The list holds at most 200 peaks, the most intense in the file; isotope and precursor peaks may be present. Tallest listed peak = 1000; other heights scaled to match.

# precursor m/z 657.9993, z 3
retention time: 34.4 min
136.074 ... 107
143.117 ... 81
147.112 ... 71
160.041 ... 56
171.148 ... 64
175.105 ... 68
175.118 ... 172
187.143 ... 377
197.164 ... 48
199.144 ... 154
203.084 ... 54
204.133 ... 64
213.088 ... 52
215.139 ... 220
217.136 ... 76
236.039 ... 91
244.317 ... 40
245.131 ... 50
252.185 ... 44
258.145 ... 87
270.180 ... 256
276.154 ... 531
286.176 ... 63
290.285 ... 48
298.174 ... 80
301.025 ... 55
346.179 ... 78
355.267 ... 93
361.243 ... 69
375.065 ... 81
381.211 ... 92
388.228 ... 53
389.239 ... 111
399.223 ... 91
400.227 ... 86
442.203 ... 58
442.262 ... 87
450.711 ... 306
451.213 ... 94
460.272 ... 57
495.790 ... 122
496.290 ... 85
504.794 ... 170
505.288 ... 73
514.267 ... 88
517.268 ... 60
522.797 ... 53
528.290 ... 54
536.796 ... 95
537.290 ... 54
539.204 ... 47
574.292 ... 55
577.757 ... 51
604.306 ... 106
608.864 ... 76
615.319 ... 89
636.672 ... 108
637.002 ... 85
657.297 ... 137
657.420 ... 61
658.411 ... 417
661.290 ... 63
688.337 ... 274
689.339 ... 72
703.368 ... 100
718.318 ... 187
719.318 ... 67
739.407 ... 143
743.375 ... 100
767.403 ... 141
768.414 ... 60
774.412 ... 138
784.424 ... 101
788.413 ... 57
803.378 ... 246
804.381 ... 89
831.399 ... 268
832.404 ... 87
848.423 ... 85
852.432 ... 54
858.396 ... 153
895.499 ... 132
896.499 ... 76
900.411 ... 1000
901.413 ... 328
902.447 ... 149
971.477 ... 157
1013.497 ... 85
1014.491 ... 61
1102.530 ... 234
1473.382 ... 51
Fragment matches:
900.41 y8
901.41 y8 isotope
450.71 y8^2
688.34 y6
831.40 b7
803.38 y7
718.32 b6
175.12 y1
767.40 b7-CH4SO
895.50 b8-CH4SO
636.67 precursor-CH4SO^3
536.80 b9^2
451.21 y8^2 isotope
355.27 int. IKL
804.38 y7 isotope
514.27 b4
832.40 b7 isotope
637.00 precursor-CH4SO^3 isotope
1013.50 y9
896.50 b8-CH4SO isotope
689.34 y6 isotope
719.32 b6 isotope
661.29 b5
517.27 y4
442.20 y8-NH3^2
574.29 y5
528.29 b9-NH3^2
388.23 y3
Plausible peptides:
- VREEM(ox)GIKLPDNGENVR (confidence 99%)
Modified residues: oxidation on M5 | Chemical formula: C81H138N26O29S | Share of listed intensity explained: 40% | Order not shown by the fragments: V1-E4, N15-V16

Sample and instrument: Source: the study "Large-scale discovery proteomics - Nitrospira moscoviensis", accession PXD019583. The specimen is from Nitrospira moscoviensis. Experimental condition: run type: fraction series; strain: M-1; genome: NZ_CP011801.1; material: cells; medium: NOB mineral salts medium with nitrite; setting: membrane bioreactor, steady state; extract: soluble protein fraction, high pH reversed-phase fractionated; fraction: high pH fraction 3. Cleavage enzyme: trypsin. These spectra were measured on Q Exactive.